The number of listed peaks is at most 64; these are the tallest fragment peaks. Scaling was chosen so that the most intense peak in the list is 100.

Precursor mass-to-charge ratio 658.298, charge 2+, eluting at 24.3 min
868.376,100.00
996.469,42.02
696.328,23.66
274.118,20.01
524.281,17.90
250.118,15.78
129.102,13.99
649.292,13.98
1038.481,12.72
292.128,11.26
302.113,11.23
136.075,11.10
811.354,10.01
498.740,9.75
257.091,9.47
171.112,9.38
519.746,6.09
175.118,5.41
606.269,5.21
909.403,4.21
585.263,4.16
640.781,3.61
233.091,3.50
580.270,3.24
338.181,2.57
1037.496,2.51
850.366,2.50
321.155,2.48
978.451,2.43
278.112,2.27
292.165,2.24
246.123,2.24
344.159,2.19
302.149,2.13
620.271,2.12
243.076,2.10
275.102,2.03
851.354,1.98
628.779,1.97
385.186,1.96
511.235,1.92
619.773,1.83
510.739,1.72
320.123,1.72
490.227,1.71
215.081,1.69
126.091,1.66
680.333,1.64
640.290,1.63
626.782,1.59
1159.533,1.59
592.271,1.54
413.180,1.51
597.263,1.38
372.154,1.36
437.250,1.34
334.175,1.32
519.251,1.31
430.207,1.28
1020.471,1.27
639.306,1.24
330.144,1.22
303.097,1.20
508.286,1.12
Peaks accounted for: 136.075 imm. Y; 175.118 y1; 292.128 a2; 292.165 int YK; 302.113 b2-H2O; 303.097 b2-NH3; 320.123 b2; 321.155 y2-NH3; 330.144 b6-H2O(2+); 338.181 y2; 430.207 b3-H2O; 437.250 y3; 490.227 y9-NH3(2+); 498.740 y9(2+); 524.281 y4; 580.270 y10(2+); 592.271 a5; 620.271 b5; 639.306 y5; 649.292 prec-H2O(2+); 696.328 y6; 811.354 y7; 850.366 y8-H2O; 851.354 y8-NH3; 868.376 y8; 978.451 y9-H2O; 996.469 y9; 1159.533 y10
Top hit: (ac)-NYKGDGDSVYR
Estimated probability: 0.75
Precursor neutral mass: 1314.581 Da

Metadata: The sample under study is from Flavobacterium johnsoniae UW101. Recorded for this sample: strain: UW101; extract: SDS-PAGE gel bands, trypsin digest. Proteins were subjected to digestion with trypsin. The mass spectrometer was Orbitrap Fusion Lumos.